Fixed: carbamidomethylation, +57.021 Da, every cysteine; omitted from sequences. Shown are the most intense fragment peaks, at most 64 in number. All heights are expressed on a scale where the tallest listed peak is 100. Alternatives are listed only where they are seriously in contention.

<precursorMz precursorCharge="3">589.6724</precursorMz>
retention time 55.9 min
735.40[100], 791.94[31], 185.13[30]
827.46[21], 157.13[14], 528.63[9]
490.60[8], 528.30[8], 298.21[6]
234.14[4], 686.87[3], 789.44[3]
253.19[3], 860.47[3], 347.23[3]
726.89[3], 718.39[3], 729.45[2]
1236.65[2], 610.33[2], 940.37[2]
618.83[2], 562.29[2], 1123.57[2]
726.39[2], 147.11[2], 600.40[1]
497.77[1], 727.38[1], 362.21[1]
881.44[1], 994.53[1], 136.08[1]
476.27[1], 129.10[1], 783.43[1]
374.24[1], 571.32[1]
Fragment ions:
735.40	y13²⁺
791.94	y14²⁺
185.13	b2
827.46	y15²⁺
157.13	a2
528.63	y14³⁺ 13C
490.60	y13³⁺
528.30	y14³⁺
298.21	b3
234.14	y2
686.87	y12²⁺
789.44	y7
860.47	y8
347.23	y3
726.89	y13-NH3²⁺
718.39	y6
610.33	int. PNRLE
726.39	y13-H2O²⁺
147.11	y1
476.27	y4
129.10	y1-H2O
783.43	y14-NH3²⁺
Best hit: LALPNRLEAAEIELSK
Confidence in the match: confident, 99%
Modifications: none
Chemical formula: C78H135N21O25
Precursor error: +0.9 ppm
Intensity explained: 91%
Cleavages seen: 11 of 15
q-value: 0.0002
From protein: Pre-mRNA-splicing factor cdc5 (cdc5, P39964)

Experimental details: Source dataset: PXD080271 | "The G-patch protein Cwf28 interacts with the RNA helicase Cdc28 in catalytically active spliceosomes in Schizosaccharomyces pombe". This one is from Schizosaccharomyces pombe. Recorded for this sample: strain: h- cwf28-TAP::KanMX4; genotype: Cwf28 C-terminally TAP-tagged; material: tandem affinity purification eluate from cells; treatment: bait: Cwf28-TAP; medium: YE + 5S, 32 °C; extract: tandem affinity purification, tryptic digest. Proteins were proteolysed with trypsin. Setup: LTQ Orbitrap Elite, HCD.